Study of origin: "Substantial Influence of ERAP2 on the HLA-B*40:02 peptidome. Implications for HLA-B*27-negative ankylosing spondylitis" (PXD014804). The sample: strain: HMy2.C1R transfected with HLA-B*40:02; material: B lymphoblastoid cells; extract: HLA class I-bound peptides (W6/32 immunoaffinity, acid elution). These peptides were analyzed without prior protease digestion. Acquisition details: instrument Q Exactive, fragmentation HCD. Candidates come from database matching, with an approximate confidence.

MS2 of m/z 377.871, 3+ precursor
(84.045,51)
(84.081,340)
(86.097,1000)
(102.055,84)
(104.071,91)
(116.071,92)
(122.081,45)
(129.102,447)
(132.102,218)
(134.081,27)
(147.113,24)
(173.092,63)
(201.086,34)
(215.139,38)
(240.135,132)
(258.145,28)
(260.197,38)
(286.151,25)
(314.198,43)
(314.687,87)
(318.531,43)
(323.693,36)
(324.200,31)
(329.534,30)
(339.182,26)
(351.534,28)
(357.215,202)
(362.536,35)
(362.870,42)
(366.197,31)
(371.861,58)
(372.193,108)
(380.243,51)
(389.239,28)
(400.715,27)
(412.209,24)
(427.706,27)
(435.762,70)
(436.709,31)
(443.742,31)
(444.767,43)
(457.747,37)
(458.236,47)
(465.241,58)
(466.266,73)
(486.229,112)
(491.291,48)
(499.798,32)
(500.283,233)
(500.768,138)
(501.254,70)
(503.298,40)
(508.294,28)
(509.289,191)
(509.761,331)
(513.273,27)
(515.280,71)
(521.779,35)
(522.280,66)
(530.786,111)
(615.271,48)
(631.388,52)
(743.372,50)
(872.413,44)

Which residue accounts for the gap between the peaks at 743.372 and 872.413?
Subtraction gives 129.041, which matches the residue mass of glutamate (E) (129.043).

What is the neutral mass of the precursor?
1130.591 Da, found by subtracting 1.00728 from the m/z and multiplying the difference by 3.

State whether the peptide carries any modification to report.
No, none.

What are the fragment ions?
132.102 = y1 +L, 260.197 = y2 +K, 389.239 = y3 +E, 323.693 = y5++ +EK, 466.266 = y7++ +RE, 530.786 = y8++ +E, 201.086 = b2 +AE, 486.229 = b4 +RE, 615.271 = b5 +E, 743.372 = b6 +K, 372.193 = b6++, 872.413 = b7 +E, 436.709 = b7++, 314.687 = y5-H2O++, 457.747 = y7-NH3++, 521.779 = y8-H2O++, 522.280 = y8-NH3++, 339.182 = b3-H2O, 427.706 = b7-H2O++, 173.092 = a2, 458.236 = a4, 371.861 = precursor-H2O+++, 515.280 = int EKEK, 84.045 = immonium E-H2O, 84.081 = immonium K-NH3, 86.097 = immonium L/I, 102.055 = immonium E

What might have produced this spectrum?
AEREEKEKL
Confidence: 0.99